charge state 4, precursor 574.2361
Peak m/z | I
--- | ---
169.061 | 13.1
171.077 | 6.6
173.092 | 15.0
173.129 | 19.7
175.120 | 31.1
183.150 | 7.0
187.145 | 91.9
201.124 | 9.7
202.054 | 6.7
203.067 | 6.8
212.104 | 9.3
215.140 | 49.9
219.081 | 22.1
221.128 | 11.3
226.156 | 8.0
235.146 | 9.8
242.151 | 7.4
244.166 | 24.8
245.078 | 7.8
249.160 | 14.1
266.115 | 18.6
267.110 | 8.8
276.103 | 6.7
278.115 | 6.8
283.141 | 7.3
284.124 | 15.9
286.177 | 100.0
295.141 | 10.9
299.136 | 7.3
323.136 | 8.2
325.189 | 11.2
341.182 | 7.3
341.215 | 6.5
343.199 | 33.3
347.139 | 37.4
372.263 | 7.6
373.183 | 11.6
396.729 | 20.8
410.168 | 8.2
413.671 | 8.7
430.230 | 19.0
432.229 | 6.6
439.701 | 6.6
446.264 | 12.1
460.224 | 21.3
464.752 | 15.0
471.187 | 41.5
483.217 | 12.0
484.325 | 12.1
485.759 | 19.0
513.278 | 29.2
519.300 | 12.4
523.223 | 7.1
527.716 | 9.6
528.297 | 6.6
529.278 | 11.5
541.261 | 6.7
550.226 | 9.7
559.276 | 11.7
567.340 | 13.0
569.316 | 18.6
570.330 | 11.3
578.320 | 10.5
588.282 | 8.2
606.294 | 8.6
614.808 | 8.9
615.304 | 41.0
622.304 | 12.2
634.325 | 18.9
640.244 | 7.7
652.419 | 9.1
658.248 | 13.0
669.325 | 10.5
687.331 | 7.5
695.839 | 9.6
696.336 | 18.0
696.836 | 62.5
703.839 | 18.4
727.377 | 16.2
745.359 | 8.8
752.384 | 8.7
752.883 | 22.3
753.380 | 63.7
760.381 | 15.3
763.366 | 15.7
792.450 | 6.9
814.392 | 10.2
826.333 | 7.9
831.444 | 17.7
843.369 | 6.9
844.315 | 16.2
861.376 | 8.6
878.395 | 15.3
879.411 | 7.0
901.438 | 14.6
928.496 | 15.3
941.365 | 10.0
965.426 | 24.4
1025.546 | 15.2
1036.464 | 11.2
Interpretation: EGPGEEHFEDMASDEDM[+15.9949]KPK (secure)
Modified residues: oxidation on M17
Elemental formula: C94H140N24O39S2
Calculated monoisotopic mass: 2292.9151 Da
Share of listed intensity explained: 15%
Bonds covered: 9 of 19
Source protein: AT-rich interactive domain-containing protein 3A (ARID3A, Q99856)
Precursor neutral mass: 2292.915 Da
What each peak is: y2 = 244.166, y3 = 372.263, y4 = 519.300, y5 = 634.325, y6 = 763.366, y7 = 878.395, y7++ = 439.701, y8 = 965.426, y8++ = 483.217, y9 = 1036.464, b3 = 284.124, y2-H2O = 226.156, y6-H2O = 745.359, y6-H2O++ = 373.183, y7-CH4SO = 814.392, y7-NH3 = 861.376, b2-H2O = 169.061, b3-H2O = 266.115, b4-H2O = 323.136

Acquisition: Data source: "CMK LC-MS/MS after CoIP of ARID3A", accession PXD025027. The sample originates from Homo sapiens. Co-immunoprecipitation of endogenous ARID3A with antibody on Protein G Dynabeads after nuclear extraction; FASP trypsin digestion; nano-LC on a µPAC C18 column with a 180 min gradient; Q Exactive data-dependent HCD top-10. Conditions of this sample: strain: CMK; health: myeloid leukemia of Down syndrome (cell line); extract: anti-ARID3A pull-down. The proteins were cleaved with trypsin. Acquisition: HCD on Q Exactive HF.